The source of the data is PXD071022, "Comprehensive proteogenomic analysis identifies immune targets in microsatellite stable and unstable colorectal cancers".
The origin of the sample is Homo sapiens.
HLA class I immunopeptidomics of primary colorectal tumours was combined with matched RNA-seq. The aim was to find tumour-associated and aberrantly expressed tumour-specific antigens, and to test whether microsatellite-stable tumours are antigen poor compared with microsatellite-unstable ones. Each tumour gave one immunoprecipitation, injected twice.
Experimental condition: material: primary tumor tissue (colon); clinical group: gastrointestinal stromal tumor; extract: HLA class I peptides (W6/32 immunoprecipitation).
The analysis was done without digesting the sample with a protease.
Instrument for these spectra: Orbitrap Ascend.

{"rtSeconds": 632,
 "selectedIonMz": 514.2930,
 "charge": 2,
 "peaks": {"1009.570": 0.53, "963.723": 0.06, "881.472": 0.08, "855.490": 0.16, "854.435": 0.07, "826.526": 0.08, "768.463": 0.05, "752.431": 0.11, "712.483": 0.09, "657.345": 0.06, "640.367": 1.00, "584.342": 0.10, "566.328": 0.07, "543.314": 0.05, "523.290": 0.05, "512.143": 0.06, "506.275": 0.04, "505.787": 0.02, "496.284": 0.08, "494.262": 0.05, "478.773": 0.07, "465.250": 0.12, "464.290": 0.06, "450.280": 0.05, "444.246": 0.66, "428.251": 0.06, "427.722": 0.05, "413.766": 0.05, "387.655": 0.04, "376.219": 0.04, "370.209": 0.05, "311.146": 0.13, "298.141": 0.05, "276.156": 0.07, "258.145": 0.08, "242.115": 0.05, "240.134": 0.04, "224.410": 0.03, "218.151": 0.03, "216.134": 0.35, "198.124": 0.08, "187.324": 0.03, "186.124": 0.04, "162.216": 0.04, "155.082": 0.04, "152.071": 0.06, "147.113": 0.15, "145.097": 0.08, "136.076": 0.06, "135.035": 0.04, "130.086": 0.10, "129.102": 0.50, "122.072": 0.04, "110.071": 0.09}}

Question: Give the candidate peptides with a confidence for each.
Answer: ATSKPVPAEK (99%)

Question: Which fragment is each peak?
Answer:
y1	147.11
y2	276.16
y4	444.25
y5	543.31
y6	640.37
y7	768.46
y8	855.49
y8²⁺	428.25
y9²⁺	478.77
b6	584.34
b8	752.43
b9	881.47
y1-H2O	129.10
y1-NH3	130.09
y2-H2O	258.15
y7-NH3²⁺	376.22
b2-H2O	155.08
b3-H2O	242.12
b4-H2O	370.21
b6-H2O	566.33
a2	145.10
internal SK-H2O	198.12
internal SK	216.13
internal PAE	298.14
internal PVPAE	494.26

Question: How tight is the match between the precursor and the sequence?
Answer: The error is +0.5 ppm relative to the theoretical m/z of 514.2928.

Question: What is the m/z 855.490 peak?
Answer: m/z 855.490, ion y8, the last 8 residues (SKPVPAEK), charge 1+.

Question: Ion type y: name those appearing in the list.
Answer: y1, y2, y4, y5, y6, y7, y8 and y9.